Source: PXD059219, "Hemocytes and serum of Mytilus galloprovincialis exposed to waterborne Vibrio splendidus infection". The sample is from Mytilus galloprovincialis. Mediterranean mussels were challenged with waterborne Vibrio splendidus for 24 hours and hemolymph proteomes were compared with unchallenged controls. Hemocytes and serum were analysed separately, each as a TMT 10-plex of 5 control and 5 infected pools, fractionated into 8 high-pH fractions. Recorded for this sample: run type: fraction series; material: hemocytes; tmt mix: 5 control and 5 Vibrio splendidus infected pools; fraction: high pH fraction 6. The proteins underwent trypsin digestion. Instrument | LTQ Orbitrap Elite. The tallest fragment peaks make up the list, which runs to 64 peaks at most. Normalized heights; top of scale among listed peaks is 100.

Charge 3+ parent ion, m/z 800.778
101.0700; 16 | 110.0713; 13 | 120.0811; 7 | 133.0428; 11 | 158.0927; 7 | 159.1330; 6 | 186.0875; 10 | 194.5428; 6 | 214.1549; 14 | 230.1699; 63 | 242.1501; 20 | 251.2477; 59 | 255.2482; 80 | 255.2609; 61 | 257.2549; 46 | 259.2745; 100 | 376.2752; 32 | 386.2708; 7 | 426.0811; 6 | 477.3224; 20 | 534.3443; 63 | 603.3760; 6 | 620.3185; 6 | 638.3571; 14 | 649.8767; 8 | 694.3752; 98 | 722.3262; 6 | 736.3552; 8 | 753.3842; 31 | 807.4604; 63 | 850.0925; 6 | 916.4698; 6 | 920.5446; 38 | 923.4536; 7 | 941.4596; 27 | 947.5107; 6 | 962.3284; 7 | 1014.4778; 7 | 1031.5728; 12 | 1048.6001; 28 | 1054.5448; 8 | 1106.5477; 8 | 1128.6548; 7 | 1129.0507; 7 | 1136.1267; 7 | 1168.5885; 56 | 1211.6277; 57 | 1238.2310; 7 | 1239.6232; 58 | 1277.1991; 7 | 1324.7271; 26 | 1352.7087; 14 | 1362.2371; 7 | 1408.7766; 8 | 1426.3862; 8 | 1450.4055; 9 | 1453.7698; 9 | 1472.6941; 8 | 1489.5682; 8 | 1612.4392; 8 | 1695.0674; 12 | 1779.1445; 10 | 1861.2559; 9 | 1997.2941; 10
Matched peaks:
y4	694.3752
y5	807.4604
cleaved tag	230.1699
y3	534.3443
b9	1239.6232
a9	1211.6277
b8	1168.5885
y6	920.5446
y1	376.2752
b4	753.3842
y7	1048.6001
b6	941.4596
IQ internal	242.1501
y2	477.3224
immonium Q	101.0700
b3	638.3571
b10	1352.7087
IQ-CO internal	214.1549
immonium H	110.0713
y7-NH3	1031.5728
immonium C(cam)	133.0428
NA internal	186.0875
b4-NH3	736.3552
b7	1054.5448
NA-CO internal	158.0927
b6-H2O	923.4536
b1	386.2708
b9(2+)	620.3185
Peptide candidates: {"(tmt)-RHDDTSLNAIQLLC(cam)GTK(tmt)": "very high"}
Formula: C96[13C]8H176N28[15N]2O32S; Calculated monoisotopic mass: 2399.2997 Da; Intensity explained: 57%; Bond coverage: 14 of 16; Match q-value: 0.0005; Protein: Vitelline membrane outer layer 1-like protein (MGAL_10B064031, A0A8B6E1P9); Location: 67-83; Measured neutral mass: 2399.312 Da; Order taken from the database: H2-D3, T5-S6